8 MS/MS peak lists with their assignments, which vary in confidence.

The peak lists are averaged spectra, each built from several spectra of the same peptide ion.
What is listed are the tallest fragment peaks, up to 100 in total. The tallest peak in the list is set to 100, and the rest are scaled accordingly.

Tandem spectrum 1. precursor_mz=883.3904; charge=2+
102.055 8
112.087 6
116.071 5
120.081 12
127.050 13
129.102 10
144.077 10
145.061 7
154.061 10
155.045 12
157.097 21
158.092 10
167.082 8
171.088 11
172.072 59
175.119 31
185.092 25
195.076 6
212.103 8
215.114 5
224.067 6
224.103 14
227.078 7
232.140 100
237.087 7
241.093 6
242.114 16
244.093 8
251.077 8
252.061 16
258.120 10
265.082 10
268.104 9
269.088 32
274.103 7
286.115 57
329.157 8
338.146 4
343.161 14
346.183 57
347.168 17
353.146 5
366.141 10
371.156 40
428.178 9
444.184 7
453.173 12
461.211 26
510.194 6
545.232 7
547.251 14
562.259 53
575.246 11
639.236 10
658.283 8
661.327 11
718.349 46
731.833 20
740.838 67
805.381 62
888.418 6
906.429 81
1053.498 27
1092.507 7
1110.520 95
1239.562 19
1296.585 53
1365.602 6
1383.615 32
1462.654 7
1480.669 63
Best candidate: NGNPSGEGFTSGVTNN[+0.9840]GR [0.95]
Bonds covered: 16 of 17
Protein: Outer membrane porin C (ompC, P06996)
Annotation: 175.119 -> y1 +R | 232.140 -> y2 +G | 347.168 -> y3 +N[+0.9840] | 461.211 -> y4 +N | 562.259 -> y5 +T | 661.327 -> y6 +V | 718.349 -> y7 +G | 805.381 -> y8 +S | 906.429 -> y9 +T | 1053.498 -> y10 +F | 1110.520 -> y11 +G | 1239.562 -> y12 +E | 1296.585 -> y13 +G | 1383.615 -> y14 +S | 1480.669 -> y15 +P | 740.838 -> y15 2+ | 172.072 -> b2 +NG | 286.115 -> b3 +N | 158.092 -> y1-NH3 | 215.114 -> y2-NH3 | 329.157 -> y3-H2O | 444.184 -> y4-NH3 | 545.232 -> y5-NH3 | 888.418 -> y9-H2O | 1092.507 -> y11-H2O | 547.251 -> y11-NH3 2+ | 1365.602 -> y14-H2O | 1462.654 -> y15-H2O | 731.833 -> y15-H2O 2+ | 154.061 -> b2-H2O | 155.045 -> b2-NH3 | 268.104 -> b3-H2O | 269.088 -> b3-NH3 | 366.141 -> b4-NH3 | 453.173 -> b5-NH3 | 510.194 -> b6-NH3 | 639.236 -> b7-NH3 | 144.077 -> a2 | 258.120 -> a3 | 127.050 -> internal SG-H2O | 129.102 -> internal GV-CO | 145.061 -> internal SG | 157.097 -> internal GV | 167.082 -> internal PS-H2O | 185.092 -> internal PS | 212.103 -> internal NP | 224.103 -> internal PSG-H2O | 242.114 -> internal PSG | 244.093 -> internal GEG | 274.103 -> internal SGE | 371.156 -> internal PSGE | 428.178 -> internal PSGEG | 575.246 -> internal PSGEGF | 102.055 -> immonium E | 112.087 -> immonium R-NH3 | 120.081 -> immonium F

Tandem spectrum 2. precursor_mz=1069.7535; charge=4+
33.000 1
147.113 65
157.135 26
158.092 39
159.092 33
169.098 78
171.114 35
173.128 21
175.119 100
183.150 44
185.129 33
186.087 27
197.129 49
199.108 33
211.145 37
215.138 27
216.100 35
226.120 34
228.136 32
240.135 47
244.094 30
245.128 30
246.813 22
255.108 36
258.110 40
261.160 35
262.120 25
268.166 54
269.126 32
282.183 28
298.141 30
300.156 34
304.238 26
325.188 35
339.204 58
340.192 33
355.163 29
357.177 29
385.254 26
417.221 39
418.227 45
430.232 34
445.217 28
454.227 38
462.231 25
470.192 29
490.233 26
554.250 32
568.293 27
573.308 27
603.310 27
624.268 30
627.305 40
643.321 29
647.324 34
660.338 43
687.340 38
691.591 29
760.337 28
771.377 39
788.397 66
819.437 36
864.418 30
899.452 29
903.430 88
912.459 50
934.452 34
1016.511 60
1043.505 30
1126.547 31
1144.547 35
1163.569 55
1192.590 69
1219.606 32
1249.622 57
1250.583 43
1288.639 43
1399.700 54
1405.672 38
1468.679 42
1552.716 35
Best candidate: NASLGEM[+15.9949]ITNLSGMGVSVPN[+0.9840]GFATTADAFNQFLDQSGVNQR [0.55] or NASLGEM[+15.9949]ITN[+0.9840]LSGMGVSVPNGFATTADAFNQFLDQSGVNQR [0.15] or NASLGEMITN[+0.9840]LSGM[+15.9949]GVSVPNGFATTADAFNQFLDQSGVNQR [0.15]
The doubt is over which residue is modified.
Protein: Phosphoenolpyruvate synthase (ppsA, P23538)
Annotation, taking the likeliest candidate: 175.119 -> y1 +R | 417.221 -> y3 +NQ | 573.308 -> y5 +GV | 660.338 -> y6 +S | 788.397 -> y7 +Q | 903.430 -> y8 +D | 1016.511 -> y9 +L | 1163.569 -> y10 +F | 1405.672 -> y12 +NQ | 1552.716 -> y13 +F | 186.087 -> b2 +NA | 643.321 -> y6-NH3 | 771.377 -> y7-NH3 | 255.108 -> b3-H2O | 554.250 -> b6-H2O | 158.092 -> a2 | 245.128 -> a3 | 258.110 -> internal ADA | 300.156 -> internal LGE | 357.177 -> internal LDQ

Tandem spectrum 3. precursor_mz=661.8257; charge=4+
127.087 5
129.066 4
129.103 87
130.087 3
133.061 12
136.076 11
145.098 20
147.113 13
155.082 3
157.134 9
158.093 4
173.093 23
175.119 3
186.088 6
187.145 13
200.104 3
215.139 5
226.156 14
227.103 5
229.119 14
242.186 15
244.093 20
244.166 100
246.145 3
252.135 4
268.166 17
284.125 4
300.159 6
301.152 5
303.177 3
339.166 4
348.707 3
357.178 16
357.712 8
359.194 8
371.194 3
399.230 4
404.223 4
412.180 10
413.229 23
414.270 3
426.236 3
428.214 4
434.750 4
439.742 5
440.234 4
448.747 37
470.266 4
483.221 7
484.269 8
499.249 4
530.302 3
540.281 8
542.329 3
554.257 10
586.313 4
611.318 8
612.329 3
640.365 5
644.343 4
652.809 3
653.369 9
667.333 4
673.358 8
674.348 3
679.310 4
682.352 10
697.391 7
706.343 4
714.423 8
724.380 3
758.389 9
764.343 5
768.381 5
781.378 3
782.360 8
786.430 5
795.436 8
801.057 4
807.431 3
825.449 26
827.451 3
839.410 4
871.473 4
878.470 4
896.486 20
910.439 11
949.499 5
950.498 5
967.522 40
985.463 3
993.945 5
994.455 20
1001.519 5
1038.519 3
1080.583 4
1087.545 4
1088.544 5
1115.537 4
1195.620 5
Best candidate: NAN[+0.9840]DGISLAQTTEGALSEINNNLQR [0.75] or N[+0.9840]ANDGISLAQTTEGALSEINNNLQR [0.15]
The doubt is over which residue is modified.
Annotation, taking the likeliest candidate: 175.119 -> y1 +R | 303.177 -> y2 +Q | 530.302 -> y4 +NL | 644.343 -> y5 +N | 758.389 -> y6 +N | 871.473 -> y7 +I | 1087.545 -> y9 +SE | 186.088 -> b2 +NA | 985.463 -> b10 | 399.230 -> y3-NH3 | 158.093 -> a2 | 1088.544 -> y9 isotope

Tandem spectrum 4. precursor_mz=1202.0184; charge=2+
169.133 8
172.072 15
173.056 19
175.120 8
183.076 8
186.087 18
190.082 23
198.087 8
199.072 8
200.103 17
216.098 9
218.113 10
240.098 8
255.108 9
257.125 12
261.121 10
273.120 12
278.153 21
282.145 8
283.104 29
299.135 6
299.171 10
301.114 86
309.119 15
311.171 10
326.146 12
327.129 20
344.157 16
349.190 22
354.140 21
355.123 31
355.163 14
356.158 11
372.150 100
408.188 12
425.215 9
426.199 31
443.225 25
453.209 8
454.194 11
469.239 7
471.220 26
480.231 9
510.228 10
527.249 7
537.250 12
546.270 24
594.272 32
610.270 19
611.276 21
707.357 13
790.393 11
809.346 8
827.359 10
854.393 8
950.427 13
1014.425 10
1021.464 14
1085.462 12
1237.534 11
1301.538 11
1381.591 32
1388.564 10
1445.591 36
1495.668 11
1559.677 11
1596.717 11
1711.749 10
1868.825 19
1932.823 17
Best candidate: N[+0.9840]GQAVGTN[+0.9840]TIGSSEAC[+57.0215]M[+15.9949]LGGMAMK [0.99]
Bonds covered: 16 of 23
Annotation: 278.153 -> y2 +MK | 349.190 -> y3 +A | 480.231 -> y4 +M | 537.250 -> y5 +G | 594.272 -> y6 +G | 707.357 -> y7 +L | 854.393 -> y8 +M[+15.9949] | 1014.425 -> y9 +C[+57.0215] | 1085.462 -> y10 +A | 1301.538 -> y12 +SE | 1388.564 -> y13 +S | 1445.591 -> y14 +G | 1932.823 -> y19 | 173.056 -> b2 +N[+0.9840]G | 301.114 -> b3 +Q | 372.150 -> b4 +A | 471.220 -> b5 +V | 790.393 -> y8-CH4SO | 950.427 -> y9-CH4SO | 1021.464 -> y10-CH4SO | 1237.534 -> y12-CH4SO | 1381.591 -> y14-CH4SO | 1868.825 -> y19-CH4SO | 283.104 -> b3-H2O | 354.140 -> b4-H2O | 355.123 -> b4-NH3 | 453.209 -> b5-H2O | 454.194 -> b5-NH3 | 510.228 -> b6-H2O | 611.276 -> b7-H2O | 827.359 -> b9-H2O | 273.120 -> a3 | 344.157 -> a4 | 443.225 -> a5 | 186.087 -> internal GQ | 200.103 -> internal QA | 257.125 -> internal GQA | 299.171 -> internal QAV

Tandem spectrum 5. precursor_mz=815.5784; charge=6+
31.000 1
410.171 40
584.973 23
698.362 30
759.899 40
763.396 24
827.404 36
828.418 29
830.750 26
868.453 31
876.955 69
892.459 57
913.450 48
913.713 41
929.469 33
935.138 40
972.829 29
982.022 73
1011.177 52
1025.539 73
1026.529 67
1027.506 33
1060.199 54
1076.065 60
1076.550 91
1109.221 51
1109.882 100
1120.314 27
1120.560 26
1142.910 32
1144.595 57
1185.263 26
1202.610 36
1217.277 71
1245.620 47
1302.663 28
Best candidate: NVAQEYLNGHIPGAVFFDIEALSDHTSPLPHMLPRPETFAVAMR [0.90]
Bonds covered: 14 of 43
Protein: 3-mercaptopyruvate sulfurtransferase (sseA, P31142)
Annotation: 759.899 -> y13 2+ | 876.955 -> y15 2+ +PH | 584.973 -> y15 3+ | 982.022 -> y17 2+ +PL | 1025.539 -> y18 2+ +S | 1076.065 -> y19 2+ +T | 1144.595 -> y20 2+ +H | 763.396 -> y20 3+ | 1245.620 -> y22 2+ +SD | 830.750 -> y22 3+ | 868.453 -> y23 3+ +L | 935.138 -> y25 3+ +EA | 972.829 -> y26 3+ +I | 1011.177 -> y27 3+ +D | 1060.199 -> y28 3+ +F | 1109.221 -> y29 3+ +F | 1217.277 -> y33 3+ | 929.469 -> b17 2+ | 913.450 -> b25 3+ | 410.171 -> internal FFD | 1076.550 -> y19 2+ isotope

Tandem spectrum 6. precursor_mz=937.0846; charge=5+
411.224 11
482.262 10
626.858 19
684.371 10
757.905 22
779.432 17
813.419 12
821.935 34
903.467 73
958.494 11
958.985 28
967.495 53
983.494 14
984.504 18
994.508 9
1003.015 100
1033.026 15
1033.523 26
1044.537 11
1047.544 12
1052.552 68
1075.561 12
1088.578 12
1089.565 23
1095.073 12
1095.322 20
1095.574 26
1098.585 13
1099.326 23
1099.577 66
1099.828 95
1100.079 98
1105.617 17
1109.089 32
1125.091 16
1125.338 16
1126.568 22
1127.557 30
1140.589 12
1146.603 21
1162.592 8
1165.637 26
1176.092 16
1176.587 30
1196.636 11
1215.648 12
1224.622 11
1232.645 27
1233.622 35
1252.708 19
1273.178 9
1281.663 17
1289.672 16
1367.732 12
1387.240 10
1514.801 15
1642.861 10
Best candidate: N[+0.9840]ATPITNKFTNTSGFANKTQDVLLVAQYQFDFGLRPSIAYTK [0.35] or NATPITN[+0.9840]KFTNTSGFANKTQDVLLVAQYQFDFGLRPSIAYTK [0.25] or NATPITNKFTN[+0.9840]TSGFANKTQDVLLVAQYQFDFGLRPSIAYTK [0.15] or NATPITNKFTNTSGFAN[+0.9840]KTQDVLLVAQYQFDFGLRPSIAYTK [0.15]
The doubt is over which residue is modified.
Protein: Outer membrane porin F (ompF, P02931)
Annotation, taking the likeliest candidate: 411.224 -> y3 +YTK | 482.262 -> y4 +A | 779.432 -> y7 +PSI | 1252.708 -> y11 | 626.858 -> y11 2+ | 1367.732 -> y12 +D | 684.371 -> y12 2+ | 1514.801 -> y13 +F | 757.905 -> y13 2+ | 1642.861 -> y14 +Q | 821.935 -> y14 2+ | 903.467 -> y15 2+ +Y | 967.495 -> y16 2+ +Q | 1003.015 -> y17 2+ +A | 1052.552 -> y18 2+ +V | 1109.089 -> y19 2+ +L | 1165.637 -> y20 2+ +L | 1387.240 -> y24 2+ | 1089.565 -> b10 | 1176.587 -> b22 2+ | 1289.672 -> b24 2+ +LL | 813.419 -> y14-NH3 2+ | 958.494 -> y16-H2O 2+ | 958.985 -> y16-NH3 2+ | 994.508 -> y17-NH3 2+ | 1100.079 -> y19-H2O 2+

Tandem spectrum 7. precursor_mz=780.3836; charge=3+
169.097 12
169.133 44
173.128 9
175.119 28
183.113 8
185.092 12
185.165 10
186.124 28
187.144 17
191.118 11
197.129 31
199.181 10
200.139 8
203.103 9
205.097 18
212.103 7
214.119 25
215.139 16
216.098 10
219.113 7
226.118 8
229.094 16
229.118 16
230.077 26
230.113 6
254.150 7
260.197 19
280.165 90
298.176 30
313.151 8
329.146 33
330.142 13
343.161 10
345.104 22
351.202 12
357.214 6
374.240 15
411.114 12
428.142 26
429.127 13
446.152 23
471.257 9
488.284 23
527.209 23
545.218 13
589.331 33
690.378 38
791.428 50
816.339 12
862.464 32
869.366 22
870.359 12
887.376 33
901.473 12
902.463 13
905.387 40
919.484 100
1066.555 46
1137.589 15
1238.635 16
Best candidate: N[+0.9840]NDTVTTSAPVTAFGATTTNNIK [0.55] or NN[+0.9840]DTVTTSAPVTAFGATTTNNIK [0.45]
The doubt is over which residue is modified.
Protein: Flagellin (fliC, P04949)
Annotation, taking the likeliest candidate: 260.197 -> y2 +IK | 374.240 -> y3 +N | 488.284 -> y4 +N | 589.331 -> y5 +T | 690.378 -> y6 +T | 791.428 -> y7 +T | 862.464 -> y8 +A | 919.484 -> y9 +G | 1066.555 -> y10 +F | 1137.589 -> y11 +A | 1238.635 -> y12 +T | 230.077 -> b2 +N[+0.9840]N | 345.104 -> b3 +D | 446.152 -> b4 +T | 545.218 -> b5 +V | 905.387 -> b9 | 357.214 -> y3-NH3 | 471.257 -> y4-NH3 | 901.473 -> y9-H2O | 902.463 -> y9-NH3 | 428.142 -> b4-H2O | 429.127 -> b4-NH3 | 527.209 -> b5-H2O | 816.339 -> b8-H2O | 887.376 -> b9-H2O | 169.097 -> internal AP | 169.133 -> internal PV-CO | 185.092 -> internal TT-H2O | 191.118 -> internal AF-CO | 197.129 -> internal PV | 203.103 -> internal TT | 205.097 -> internal FG | 212.103 -> internal GAT-H2O | 216.098 -> internal TN | 219.113 -> internal AF | 229.094 -> internal NN | 230.113 -> internal GAT | 280.165 -> internal PVT-H2O | 298.176 -> internal PVT | 330.142 -> internal TNN

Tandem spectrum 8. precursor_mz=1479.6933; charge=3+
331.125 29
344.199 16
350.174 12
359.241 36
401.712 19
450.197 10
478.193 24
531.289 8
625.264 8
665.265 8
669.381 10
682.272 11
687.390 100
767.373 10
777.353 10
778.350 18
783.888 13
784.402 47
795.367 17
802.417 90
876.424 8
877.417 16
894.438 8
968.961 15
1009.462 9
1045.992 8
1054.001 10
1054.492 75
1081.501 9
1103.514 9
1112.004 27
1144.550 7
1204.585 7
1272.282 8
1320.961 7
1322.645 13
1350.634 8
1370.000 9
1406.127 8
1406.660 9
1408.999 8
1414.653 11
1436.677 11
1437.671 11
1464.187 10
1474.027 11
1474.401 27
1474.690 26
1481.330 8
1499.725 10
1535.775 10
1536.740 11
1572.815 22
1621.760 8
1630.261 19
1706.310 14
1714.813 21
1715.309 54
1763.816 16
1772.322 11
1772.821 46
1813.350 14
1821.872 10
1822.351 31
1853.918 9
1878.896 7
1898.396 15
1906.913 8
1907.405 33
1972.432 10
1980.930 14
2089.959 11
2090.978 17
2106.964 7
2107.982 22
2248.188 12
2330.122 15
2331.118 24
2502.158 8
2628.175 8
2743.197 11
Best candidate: NTDFFGLVDGLNFAVQYQGKN[+0.9840]GNPSGEGFTSGVTN[+0.9840]N[+0.9840]GRDALR [0.90]
Bonds covered: 13 of 41
Protein: Outer membrane porin C (ompC, P06996)
Annotation: 359.241 -> y3 +ALR | 687.390 -> y6 +GRD | 344.199 -> y6 2+ | 802.417 -> y7 +N[+0.9840] | 401.712 -> y7 2+ | 783.888 -> y15 2+ | 968.961 -> y19 2+ | 2107.982 -> y21 +GN | 1054.492 -> y21 2+ | 1112.004 -> y22 2+ +N[+0.9840] | 1714.813 -> y33 2+ | 1772.322 -> y34 2+ +D | 1821.872 -> y35 2+ +V | 1906.913 -> y37 2+ +GL | 331.125 -> b3 +NTD | 478.193 -> b4 +F | 625.264 -> b5 +F | 795.367 -> b7 +GL | 894.438 -> b8 +V | 1009.462 -> b9 +D | 2330.122 -> b21 | 669.381 -> y6-H2O | 784.402 -> y7-H2O | 2089.959 -> y21-H2O | 1706.310 -> y33-NH3 2+ | 1763.816 -> y34-NH3 2+ | 1813.350 -> y35-NH3 2+ | 1898.396 -> y37-NH3 2+ | 665.265 -> b6-NH3 | 777.353 -> b7-H2O | 778.350 -> b7-NH3 | 876.424 -> b8-H2O | 877.417 -> b8-NH3 | 450.197 -> a4 | 767.373 -> a7 | 1474.027 -> prec-NH3 3+ | 1715.309 -> y33 2+ isotope | 1822.351 -> y35 2+ isotope | 1907.405 -> y37 2+ isotope | 2090.978 -> y21-H2O isotope | 2331.118 -> b21 isotope

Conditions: The sample is from Escherichia coli. Ion dissociation was performed by HCD.